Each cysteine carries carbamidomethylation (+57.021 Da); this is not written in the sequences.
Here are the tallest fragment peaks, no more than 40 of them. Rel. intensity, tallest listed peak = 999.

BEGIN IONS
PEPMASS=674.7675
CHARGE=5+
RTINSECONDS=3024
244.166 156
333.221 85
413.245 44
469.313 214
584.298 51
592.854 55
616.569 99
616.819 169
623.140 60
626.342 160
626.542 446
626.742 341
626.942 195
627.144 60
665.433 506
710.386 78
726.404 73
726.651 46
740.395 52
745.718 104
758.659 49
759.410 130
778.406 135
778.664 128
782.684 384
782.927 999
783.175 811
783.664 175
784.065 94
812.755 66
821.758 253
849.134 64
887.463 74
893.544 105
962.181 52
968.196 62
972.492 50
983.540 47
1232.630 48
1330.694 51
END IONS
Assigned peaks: 244.17 = y2+, 333.22 = y6++, 469.31 = y4+, 592.85 = y10++, 626.34 = y27^5, 626.54 = y27^5 M+1, 626.74 = y27^5 M+2, 626.94 = y27^5 M+3, 665.43 = y6+, 893.54 = y8+, 972.49 = b17++
Best match: [Acetyl]-SIPETQKGVIFYESHGKLEYKDIPVPKPK [60%] / anything else [40%]
Precursor neutral mass: 3368.801 Da

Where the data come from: The sample was prepared from Homo sapiens. Proteolytic enzyme: trypsin. Frag. method: HCD.